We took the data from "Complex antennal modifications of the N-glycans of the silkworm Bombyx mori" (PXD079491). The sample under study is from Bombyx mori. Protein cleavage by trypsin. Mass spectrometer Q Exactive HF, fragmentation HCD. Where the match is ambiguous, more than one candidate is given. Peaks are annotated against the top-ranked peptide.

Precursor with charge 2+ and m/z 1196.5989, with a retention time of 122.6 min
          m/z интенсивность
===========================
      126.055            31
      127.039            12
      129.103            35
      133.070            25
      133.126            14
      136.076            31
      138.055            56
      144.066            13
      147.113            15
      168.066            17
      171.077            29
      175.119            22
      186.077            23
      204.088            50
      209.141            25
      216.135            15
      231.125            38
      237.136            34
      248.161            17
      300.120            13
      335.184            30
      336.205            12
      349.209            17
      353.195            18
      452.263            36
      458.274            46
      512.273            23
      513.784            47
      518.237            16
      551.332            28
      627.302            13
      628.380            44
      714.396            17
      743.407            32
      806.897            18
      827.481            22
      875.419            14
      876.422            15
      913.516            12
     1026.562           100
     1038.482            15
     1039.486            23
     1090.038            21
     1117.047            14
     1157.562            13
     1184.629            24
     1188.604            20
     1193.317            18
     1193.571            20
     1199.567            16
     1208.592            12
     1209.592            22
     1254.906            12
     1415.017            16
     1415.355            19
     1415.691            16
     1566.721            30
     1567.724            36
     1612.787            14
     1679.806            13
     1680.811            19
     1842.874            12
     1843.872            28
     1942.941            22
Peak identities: 147.113 is y(1); 248.161 is y(2); 349.209 is y(3); 512.273 is y(4); 627.302 is y(5); 875.419 is y(7); 1038.482 is y(8); 1208.592 is y(10); 216.135 is b(2); 353.195 is b(3); 452.263 is b(4); 551.332 is b(5); 714.396 is b(6); 827.481 is b(7); 129.103 is y(1)-18; 335.184 is b(3)-18; 336.205 is HVV internal; 136.076 is Y immonium; 876.422 is y(7) M+1
Candidate sequences:
#1 SKHVVYLGGQDGIYTFDYTTK [secure, 99%]
Mods: none
Elemental formula: C110H162N26O34
Explained intensity: 25%
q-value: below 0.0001
Protein match: Ommochrome-binding protein-like (A0A8R2QZG2)
Residues: 105-125
Organism: Bombyx mori
Order not fixed by the main ion series: S1-K2, G8-D11, G12-I13, T15-F16